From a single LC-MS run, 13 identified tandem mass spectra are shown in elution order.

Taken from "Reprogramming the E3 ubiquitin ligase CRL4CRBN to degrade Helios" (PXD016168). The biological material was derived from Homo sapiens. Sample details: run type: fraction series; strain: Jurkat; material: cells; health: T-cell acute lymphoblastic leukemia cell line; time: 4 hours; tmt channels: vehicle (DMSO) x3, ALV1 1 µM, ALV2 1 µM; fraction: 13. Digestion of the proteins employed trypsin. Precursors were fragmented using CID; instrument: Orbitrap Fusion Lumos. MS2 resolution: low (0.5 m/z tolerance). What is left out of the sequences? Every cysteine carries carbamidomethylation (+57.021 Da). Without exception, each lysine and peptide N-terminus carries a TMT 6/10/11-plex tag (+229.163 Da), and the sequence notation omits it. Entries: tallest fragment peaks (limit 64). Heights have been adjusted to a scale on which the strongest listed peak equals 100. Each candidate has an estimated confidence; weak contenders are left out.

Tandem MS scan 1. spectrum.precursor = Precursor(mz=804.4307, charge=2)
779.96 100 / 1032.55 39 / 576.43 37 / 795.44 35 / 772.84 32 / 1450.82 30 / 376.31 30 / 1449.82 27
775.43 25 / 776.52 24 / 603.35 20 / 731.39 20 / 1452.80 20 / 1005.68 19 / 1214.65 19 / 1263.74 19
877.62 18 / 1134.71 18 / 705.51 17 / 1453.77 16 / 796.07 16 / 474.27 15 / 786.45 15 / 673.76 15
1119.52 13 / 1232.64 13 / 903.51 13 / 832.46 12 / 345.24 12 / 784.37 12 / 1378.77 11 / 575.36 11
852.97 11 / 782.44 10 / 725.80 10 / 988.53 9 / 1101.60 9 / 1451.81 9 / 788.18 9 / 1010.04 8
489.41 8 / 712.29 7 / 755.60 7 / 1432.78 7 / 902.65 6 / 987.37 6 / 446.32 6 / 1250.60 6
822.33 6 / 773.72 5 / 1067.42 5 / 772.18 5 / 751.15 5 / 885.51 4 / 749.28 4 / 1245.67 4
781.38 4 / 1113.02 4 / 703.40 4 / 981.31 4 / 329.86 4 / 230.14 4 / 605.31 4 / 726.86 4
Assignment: DEEQTAESIK (confidence 99%)
Calculated monoisotopic mass: 1606.8456 Da
Cleavages seen: 9 of 9
Order not fixed by the main ion series: none
Explained peaks: 1032.55 -> b7, 576.43 -> y3, 795.44 -> p-H2O 2+, 376.31 -> y1, 776.52 -> y5, 603.35 -> b3, 731.39 -> b4, 1005.68 -> y7, 1214.65 -> b9-H2O, 1263.74 -> y9, 877.62 -> y6, 1134.71 -> y8, 705.51 -> y4, 474.27 -> b2, 1119.52 -> b8, 1232.64 -> b9, 903.51 -> b6, 832.46 -> b5, 345.24 -> b1, 575.36 -> a3, 988.53 -> y7-NH3, 1101.60 -> b8-H2O, 489.41 -> y2, 446.32 -> a2, 885.51 -> b6-H2O, 1245.67 -> y9-H2O, 703.40 -> a4

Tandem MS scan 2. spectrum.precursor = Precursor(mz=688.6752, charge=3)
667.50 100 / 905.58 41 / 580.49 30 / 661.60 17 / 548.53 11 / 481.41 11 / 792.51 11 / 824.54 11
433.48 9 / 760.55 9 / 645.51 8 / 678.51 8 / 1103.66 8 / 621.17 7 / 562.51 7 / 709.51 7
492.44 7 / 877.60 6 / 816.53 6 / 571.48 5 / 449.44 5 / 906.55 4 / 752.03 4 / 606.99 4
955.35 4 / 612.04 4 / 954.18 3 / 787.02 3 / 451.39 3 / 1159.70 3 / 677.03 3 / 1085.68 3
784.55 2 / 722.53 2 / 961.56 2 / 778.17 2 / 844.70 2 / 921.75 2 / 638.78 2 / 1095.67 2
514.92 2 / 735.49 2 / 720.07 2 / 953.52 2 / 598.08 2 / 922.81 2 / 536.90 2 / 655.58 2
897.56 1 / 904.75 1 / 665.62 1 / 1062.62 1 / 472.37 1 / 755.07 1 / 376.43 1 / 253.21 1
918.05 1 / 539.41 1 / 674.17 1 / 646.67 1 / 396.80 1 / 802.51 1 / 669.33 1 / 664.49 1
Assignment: FDENGLPTHDM[Oxidation]EGK (confidence 99%)
Calculated monoisotopic mass: 2063.0036 Da
Cleavages seen: 11 of 13
Order not fixed by the main ion series: N4-G5, G13-K14
Explained peaks: 905.58 -> b6, 580.49 -> y8 2+, 481.41 -> y6 2+, 792.51 -> b5, 824.54 -> y5, 433.48 -> y2, 678.51 -> b10 2+, 1103.66 -> b8, 621.17 -> b9 2+, 562.51 -> y3, 709.51 -> y4, 492.44 -> b2, 877.60 -> a6, 816.53 -> b12 2+, 571.48 -> y8-H2O 2+, 906.55 -> b6 13C, 752.03 -> b11 2+, 612.04 -> b9-H2O 2+, 787.02 -> y12 2+, 1159.70 -> y8, 1085.68 -> b8-H2O, 722.53 -> y11 2+, 961.56 -> y6, 778.17 -> y12-H2O 2+, 844.70 -> y13 2+, 1062.62 -> y7

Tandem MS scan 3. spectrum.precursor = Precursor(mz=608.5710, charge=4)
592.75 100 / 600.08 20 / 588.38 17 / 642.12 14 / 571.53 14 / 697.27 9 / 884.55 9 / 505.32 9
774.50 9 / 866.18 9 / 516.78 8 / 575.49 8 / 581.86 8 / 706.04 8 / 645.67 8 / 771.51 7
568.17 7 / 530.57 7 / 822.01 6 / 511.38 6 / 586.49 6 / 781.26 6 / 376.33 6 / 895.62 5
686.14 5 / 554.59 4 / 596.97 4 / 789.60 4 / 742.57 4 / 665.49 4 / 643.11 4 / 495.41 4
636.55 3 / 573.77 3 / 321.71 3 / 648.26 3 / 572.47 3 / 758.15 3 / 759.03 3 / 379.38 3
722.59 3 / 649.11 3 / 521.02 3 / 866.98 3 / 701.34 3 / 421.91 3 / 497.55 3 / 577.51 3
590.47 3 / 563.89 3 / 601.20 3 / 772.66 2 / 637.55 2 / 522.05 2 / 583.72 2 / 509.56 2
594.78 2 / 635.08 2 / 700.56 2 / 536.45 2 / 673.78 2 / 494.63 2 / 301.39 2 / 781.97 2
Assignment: VQEANIHQFM[Oxidation]AQFHEK (confidence 99%)
Calculated monoisotopic mass: 2430.2520 Da
Cleavages seen: 6 of 15
Order not fixed by the main ion series: V1-E3, N5-I6, H7-Q8, F9-H14
Explained peaks: 592.75 -> y12 3+, 642.12 -> y8 2+, 884.55 -> b6, 505.32 -> y2, 774.50 -> y10 2+, 516.78 -> y10 3+, 575.49 -> b8 2+, 586.49 -> b3, 376.33 -> y1

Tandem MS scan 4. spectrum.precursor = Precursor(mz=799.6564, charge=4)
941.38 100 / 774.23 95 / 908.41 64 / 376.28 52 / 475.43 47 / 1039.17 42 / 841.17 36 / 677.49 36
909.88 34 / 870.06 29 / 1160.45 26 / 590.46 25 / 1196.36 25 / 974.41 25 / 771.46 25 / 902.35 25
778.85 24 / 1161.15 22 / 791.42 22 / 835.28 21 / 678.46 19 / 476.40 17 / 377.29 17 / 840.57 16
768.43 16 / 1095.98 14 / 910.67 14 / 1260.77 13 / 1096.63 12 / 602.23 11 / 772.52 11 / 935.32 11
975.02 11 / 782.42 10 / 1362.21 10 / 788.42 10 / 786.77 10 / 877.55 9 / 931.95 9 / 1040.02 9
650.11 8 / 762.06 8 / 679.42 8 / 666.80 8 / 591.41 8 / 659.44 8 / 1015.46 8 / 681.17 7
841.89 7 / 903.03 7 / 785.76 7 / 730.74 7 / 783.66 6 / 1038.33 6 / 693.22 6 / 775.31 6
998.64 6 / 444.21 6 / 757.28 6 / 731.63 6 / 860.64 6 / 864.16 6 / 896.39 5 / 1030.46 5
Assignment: ELDAISTNEEEKEENEAESDVK (confidence 99%)
Calculated monoisotopic mass: 3194.5923 Da
Cleavages seen: 9 of 21
Order not fixed by the main ion series: E1-I5, S6-K12, E14-N15, A17-E18
Explained peaks: 376.28 -> y1, 475.43 -> y2, 677.49 -> y4, 909.88 -> b12 2+, 590.46 -> y3, 974.41 -> b13 2+, 771.46 -> b5, 678.46 -> y4 13C, 476.40 -> y2 13C, 377.29 -> y1 13C, 840.57 -> b6-H2O, 1095.98 -> b15 2+, 772.52 -> b5 13C, 788.42 -> y5-H2O, 877.55 -> y6, 591.41 -> y3 13C, 659.44 -> y4-H2O

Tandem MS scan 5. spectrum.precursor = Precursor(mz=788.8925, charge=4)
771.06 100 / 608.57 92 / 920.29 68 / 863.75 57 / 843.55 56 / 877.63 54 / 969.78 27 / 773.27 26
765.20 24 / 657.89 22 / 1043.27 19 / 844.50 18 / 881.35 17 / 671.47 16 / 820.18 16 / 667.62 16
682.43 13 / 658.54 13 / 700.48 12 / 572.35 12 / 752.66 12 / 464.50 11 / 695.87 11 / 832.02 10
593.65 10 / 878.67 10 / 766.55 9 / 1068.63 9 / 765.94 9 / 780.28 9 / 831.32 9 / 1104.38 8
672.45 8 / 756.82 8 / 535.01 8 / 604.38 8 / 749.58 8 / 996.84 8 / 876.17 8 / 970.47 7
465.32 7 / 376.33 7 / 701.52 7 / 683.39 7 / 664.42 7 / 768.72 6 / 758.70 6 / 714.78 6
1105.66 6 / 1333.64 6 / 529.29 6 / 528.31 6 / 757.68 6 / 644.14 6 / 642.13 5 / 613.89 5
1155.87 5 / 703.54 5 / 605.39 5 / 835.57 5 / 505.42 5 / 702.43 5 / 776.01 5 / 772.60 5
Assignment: VSGVVGDPQM[Oxidation]VLSAPHPGLSEAHNPAGHM[Oxidation] (confidence 90%)
Calculated monoisotopic mass: 3151.5382 Da
Cleavages seen: 11 of 28
Order not fixed by the main ion series: V1-V4, G6-D7, P8-Q9, A14-H16, P17-H23, P25-M29
Explained peaks: 771.06 -> y22 3+, 608.57 -> b10 2+, 920.29 -> y18 2+, 863.75 -> y17 2+, 843.55 -> b7, 969.78 -> y19 2+, 657.89 -> b11 2+, 1043.27 -> y20 2+, 844.50 -> b7 13C, 671.47 -> b5, 820.18 -> y16 2+, 667.62 -> y13 2+, 700.48 -> a6, 572.35 -> b4, 695.87 -> y20 3+, 1068.63 -> b9, 672.45 -> b5 13C, 535.01 -> b9 2+, 1333.64 -> y13, 528.31 -> y5, 642.13 -> y6, 613.89 -> y18 3+, 1155.87 -> y22 2+

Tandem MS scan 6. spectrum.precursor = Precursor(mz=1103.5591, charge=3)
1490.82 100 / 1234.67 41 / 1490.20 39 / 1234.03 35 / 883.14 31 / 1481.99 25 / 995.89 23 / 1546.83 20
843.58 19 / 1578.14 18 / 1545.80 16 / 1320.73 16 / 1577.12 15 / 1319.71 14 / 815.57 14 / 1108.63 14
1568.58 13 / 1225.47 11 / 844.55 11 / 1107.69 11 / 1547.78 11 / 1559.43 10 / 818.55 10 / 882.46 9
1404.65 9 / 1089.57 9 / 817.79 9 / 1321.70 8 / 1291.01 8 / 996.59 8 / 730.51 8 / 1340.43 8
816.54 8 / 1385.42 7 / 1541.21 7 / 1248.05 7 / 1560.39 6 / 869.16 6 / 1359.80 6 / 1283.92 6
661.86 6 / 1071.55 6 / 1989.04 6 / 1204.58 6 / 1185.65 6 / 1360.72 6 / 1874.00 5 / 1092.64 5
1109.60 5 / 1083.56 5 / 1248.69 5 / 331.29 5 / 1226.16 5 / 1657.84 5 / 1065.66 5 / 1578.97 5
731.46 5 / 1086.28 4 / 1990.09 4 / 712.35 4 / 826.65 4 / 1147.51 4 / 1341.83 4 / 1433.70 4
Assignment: TPNSTLPPAGRPSEEPEPDYEAIQTLNR (confidence 90%)
Calculated monoisotopic mass: 3307.6524 Da
Cleavages seen: 8 of 27
Order not fixed by the main ion series: P2-T5, P7-A9, G10-E15, P16-E17, P18-D19, Y20-E21, A22-R28
Explained peaks: 1490.20 -> y27 2+, 1234.03 -> y22 2+, 995.89 -> b17 2+, 843.58 -> b6, 1545.80 -> y13, 1319.71 -> y11, 815.57 -> y7, 1108.63 -> b9, 844.55 -> b6 13C, 1107.69 -> y9, 882.46 -> b15 2+, 1089.57 -> y9-H2O, 730.51 -> b5, 816.54 -> y7 13C, 1204.58 -> y10-H2O, 1874.00 -> y16-NH3, 1109.60 -> b9 13C, 331.29 -> b1, 1657.84 -> y14-NH3, 731.46 -> b5 13C, 1990.09 -> b17, 712.35 -> b5-H2O, 826.65 -> b6-NH3

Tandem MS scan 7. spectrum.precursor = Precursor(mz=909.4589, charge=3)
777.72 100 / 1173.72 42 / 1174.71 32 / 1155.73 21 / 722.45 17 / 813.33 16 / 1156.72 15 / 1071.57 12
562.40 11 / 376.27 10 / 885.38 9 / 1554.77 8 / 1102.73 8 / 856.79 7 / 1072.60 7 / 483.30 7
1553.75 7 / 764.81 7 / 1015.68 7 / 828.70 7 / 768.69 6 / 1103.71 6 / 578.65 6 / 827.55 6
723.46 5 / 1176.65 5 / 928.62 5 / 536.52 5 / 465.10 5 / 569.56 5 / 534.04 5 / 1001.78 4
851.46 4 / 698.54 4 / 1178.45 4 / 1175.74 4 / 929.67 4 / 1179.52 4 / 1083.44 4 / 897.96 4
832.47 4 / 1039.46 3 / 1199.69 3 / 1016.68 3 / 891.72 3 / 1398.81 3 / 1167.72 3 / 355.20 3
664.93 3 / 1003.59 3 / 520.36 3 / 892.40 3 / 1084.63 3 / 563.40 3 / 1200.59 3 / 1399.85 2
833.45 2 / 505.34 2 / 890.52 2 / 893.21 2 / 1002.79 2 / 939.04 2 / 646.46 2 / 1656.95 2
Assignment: LLLEETSSAPQEQYGECGEK (confidence 99%)
Calculated monoisotopic mass: 2725.3522 Da
Cleavages seen: 15 of 19
Order not fixed by the main ion series: L1-L3, P10-Q11, Y14-G15
Explained peaks: 777.72 -> y11 2+, 1173.72 -> b9, 1174.71 -> b9 13C, 1155.73 -> b9-H2O, 722.45 -> y4, 813.33 -> y12 2+, 1156.72 -> b9-H2O 13C, 1071.57 -> y7, 562.40 -> y3, 376.27 -> y1, 1554.77 -> y11 13C, 1072.60 -> y7 13C, 1553.75 -> y11, 1015.68 -> b7, 827.55 -> b5, 723.46 -> y4 13C, 928.62 -> b6, 569.56 -> b3, 851.46 -> y5, 698.54 -> b4, 1199.69 -> y8, 1016.68 -> b7 13C, 1398.81 -> b11, 664.93 -> y9 2+, 563.40 -> y3 13C, 1200.59 -> y8 13C, 1399.85 -> b11 13C, 505.34 -> y2, 890.52 -> y6-H2O

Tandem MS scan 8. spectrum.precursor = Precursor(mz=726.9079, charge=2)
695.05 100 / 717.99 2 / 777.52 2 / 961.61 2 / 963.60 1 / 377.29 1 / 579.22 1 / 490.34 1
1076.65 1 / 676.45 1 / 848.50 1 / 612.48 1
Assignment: FLSAEAIGIM[Oxidation]R (confidence 90%)
Calculated monoisotopic mass: 1451.8009 Da
Cleavages seen: 5 of 10
Order not fixed by the main ion series: S3-E5, G8-R11
Explained peaks: 777.52 -> b5, 961.61 -> b7, 377.29 -> b1, 490.34 -> b2, 848.50 -> b6

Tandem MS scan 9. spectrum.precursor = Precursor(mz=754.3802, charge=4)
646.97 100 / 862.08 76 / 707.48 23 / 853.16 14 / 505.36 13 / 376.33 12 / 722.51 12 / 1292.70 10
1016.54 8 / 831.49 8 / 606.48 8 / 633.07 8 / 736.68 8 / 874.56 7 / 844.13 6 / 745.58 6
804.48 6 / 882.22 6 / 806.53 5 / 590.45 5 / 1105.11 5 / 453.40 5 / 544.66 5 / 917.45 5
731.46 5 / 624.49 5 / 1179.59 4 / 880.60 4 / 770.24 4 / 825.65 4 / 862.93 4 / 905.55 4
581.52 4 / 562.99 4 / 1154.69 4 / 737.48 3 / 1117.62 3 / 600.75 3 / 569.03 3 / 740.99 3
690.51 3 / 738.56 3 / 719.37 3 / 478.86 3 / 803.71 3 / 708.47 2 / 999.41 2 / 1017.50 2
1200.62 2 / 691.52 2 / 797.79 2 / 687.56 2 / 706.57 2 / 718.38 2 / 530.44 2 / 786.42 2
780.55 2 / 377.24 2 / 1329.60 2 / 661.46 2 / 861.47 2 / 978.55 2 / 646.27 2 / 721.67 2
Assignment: NAEFLTCNIPTSNASNNMVTTEK (confidence 99%)
Calculated monoisotopic mass: 3013.4891 Da
Cleavages seen: 10 of 22
Order not fixed by the main ion series: N1-L5, C7-N8, P10-S12, N13-M18
Explained peaks: 646.97 -> b9 2+, 862.08 -> y14 2+, 707.48 -> y4, 853.16 -> y14-H2O 2+, 505.36 -> y2, 376.33 -> y1, 1292.70 -> b9, 606.48 -> y3, 804.48 -> b5, 806.53 -> y5, 1105.11 -> b18 2+, 1179.59 -> b8, 905.55 -> b6, 719.37 -> y11 2+, 708.47 -> y4 13C, 377.24 -> y1 13C

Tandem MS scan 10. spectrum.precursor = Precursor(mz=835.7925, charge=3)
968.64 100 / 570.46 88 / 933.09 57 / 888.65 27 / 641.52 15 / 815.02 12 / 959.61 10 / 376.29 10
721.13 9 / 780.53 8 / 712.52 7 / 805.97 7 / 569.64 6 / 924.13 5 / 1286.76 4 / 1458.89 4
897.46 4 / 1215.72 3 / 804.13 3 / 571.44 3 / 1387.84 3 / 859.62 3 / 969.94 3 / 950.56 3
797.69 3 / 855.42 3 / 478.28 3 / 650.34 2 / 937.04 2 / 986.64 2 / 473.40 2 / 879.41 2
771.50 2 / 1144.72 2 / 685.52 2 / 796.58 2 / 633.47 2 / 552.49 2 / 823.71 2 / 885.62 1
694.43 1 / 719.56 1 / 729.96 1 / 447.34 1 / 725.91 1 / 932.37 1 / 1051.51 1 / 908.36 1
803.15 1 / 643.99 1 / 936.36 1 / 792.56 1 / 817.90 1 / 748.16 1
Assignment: QEGLDLTGTAATATSFAAPPK (confidence 99%)
Calculated monoisotopic mass: 2504.3528 Da
Cleavages seen: 13 of 20
Order not fixed by the main ion series: Q1-T7, G8-T9
Explained peaks: 968.64 -> b18 2+ or b7-H2O, 570.46 -> y3, 933.09 -> b17 2+, 888.65 -> b16-H2O 2+, 641.52 -> y4, 815.02 -> b15-H2O 2+, 959.61 -> b18-H2O 2+, 376.29 -> y1, 721.13 -> b13-H2O 2+, 780.53 -> b14 2+, 712.52 -> y5, 924.13 -> b17-H2O 2+, 1286.76 -> b11, 1458.89 -> b13, 897.46 -> b16 2+, 1215.72 -> b10, 571.44 -> y3 13C, 1387.84 -> b12, 859.62 -> y6, 986.64 -> b7, 473.40 -> y2, 1144.72 -> b9

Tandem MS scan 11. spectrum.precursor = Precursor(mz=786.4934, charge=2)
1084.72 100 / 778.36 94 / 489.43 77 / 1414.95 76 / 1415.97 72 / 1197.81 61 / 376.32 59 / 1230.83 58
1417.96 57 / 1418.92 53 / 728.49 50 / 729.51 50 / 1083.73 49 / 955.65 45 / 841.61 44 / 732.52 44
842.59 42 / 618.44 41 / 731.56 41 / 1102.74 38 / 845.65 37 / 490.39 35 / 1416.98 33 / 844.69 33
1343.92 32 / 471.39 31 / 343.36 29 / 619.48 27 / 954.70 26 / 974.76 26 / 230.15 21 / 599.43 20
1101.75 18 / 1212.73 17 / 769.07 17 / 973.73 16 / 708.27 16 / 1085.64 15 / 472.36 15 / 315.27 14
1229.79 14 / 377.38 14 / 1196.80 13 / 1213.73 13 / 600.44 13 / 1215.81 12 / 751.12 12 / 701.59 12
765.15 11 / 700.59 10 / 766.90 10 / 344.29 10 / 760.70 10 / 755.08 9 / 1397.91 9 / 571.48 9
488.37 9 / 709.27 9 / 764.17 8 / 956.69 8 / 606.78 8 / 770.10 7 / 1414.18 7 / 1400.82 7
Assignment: LQQEILELK (confidence 99%)
Calculated monoisotopic mass: 1570.9700 Da
Cleavages seen: 8 of 8
Order not fixed by the main ion series: none
Explained peaks: 778.36 -> p-NH3 2+, 489.43 -> y2, 376.32 -> y1, 728.49 -> b4, 1083.73 -> b7, 841.61 -> b5, 618.44 -> y3, 731.56 -> y4, 844.69 -> y5, 471.39 -> b2, 343.36 -> b1, 954.70 -> b6, 599.43 -> b3, 1101.75 -> y7, 1212.73 -> y8-NH3, 973.73 -> y6, 315.27 -> a1, 1229.79 -> y8, 377.38 -> y1 13C, 1196.80 -> b8, 1213.73 -> y8-NH3 13C, 571.48 -> a3

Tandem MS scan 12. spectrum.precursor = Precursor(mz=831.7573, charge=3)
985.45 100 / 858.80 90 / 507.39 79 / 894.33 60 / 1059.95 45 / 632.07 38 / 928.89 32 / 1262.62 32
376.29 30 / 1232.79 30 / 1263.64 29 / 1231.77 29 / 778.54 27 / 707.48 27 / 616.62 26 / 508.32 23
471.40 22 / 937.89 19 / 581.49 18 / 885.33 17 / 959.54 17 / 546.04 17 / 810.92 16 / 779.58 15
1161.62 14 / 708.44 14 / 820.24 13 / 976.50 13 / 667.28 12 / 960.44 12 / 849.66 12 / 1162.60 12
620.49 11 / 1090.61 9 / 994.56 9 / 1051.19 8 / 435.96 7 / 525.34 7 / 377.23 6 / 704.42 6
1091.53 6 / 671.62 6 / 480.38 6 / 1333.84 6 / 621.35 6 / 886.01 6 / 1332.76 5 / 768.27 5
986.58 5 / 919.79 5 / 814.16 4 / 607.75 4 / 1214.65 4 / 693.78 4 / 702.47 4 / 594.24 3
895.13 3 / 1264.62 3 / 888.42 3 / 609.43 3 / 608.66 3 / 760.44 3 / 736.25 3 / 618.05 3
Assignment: EACGGPSAMATPENLASLMK (confidence 99%)
Calculated monoisotopic mass: 2492.2479 Da
Cleavages seen: 11 of 19
Order not fixed by the main ion series: E1-G5, P6-S7, P12-L15
Explained peaks: 858.80 -> b15 2+, 507.39 -> y2, 894.33 -> b16 2+, 1059.95 -> b19 2+, 632.07 -> b11 2+, 1262.62 -> b11, 376.29 -> y1, 1263.64 -> b11 13C, 1231.77 -> y9, 778.54 -> y5, 707.48 -> y4, 616.62 -> y9 2+, 508.32 -> y2 13C, 937.89 -> b17 2+, 581.49 -> b10 2+, 959.54 -> b8, 546.04 -> b9 2+, 779.58 -> y5 13C, 1161.62 -> b10, 708.44 -> y4 13C, 667.28 -> y10 2+, 960.44 -> b8 13C, 849.66 -> b15-H2O 2+, 1162.60 -> b10 13C, 620.49 -> y3, 1090.61 -> b9, 377.23 -> y1 13C, 704.42 -> b5, 1091.53 -> b9 13C, 621.35 -> y3 13C, 1332.76 -> y10, 768.27 -> y12 2+, 1214.65 -> y9-NH3, 702.47 -> y11 2+, 888.42 -> b7, 760.44 -> y5-H2O

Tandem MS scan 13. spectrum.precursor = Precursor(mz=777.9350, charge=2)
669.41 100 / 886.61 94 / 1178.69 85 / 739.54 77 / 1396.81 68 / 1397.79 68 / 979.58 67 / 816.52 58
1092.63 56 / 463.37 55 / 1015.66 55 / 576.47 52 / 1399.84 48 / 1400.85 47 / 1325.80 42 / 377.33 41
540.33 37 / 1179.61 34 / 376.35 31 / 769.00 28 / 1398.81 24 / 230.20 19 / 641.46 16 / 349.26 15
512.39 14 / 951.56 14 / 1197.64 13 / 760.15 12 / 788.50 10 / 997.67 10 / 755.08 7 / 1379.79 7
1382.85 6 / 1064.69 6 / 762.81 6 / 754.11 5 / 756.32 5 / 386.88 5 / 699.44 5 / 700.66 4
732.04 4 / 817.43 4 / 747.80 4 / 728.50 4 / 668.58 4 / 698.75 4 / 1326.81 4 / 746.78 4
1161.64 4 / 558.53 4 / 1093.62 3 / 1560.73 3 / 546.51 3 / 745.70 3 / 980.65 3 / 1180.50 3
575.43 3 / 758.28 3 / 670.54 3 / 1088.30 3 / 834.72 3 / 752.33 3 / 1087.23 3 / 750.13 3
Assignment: FYEFYLSK (confidence 99%)
Calculated monoisotopic mass: 1553.8536 Da
Cleavages seen: 7 of 7
Order not fixed by the main ion series: none
Explained peaks: 669.41 -> b3, 886.61 -> y5, 1178.69 -> y7, 739.54 -> y4, 979.58 -> b5, 816.52 -> b4, 1092.63 -> b6, 463.37 -> y2, 1015.66 -> y6, 576.47 -> y3, 377.33 -> b1, 540.33 -> b2, 376.35 -> y1, 769.00 -> p-H2O 2+, 641.46 -> a3, 349.26 -> a1, 512.39 -> a2, 951.56 -> a5, 788.50 -> a4, 997.67 -> y6-H2O, 1064.69 -> a6, 817.43 -> b4 13C, 558.53 -> y3-H2O, 1093.62 -> b6 13C, 980.65 -> b5 13C, 670.54 -> b3 13C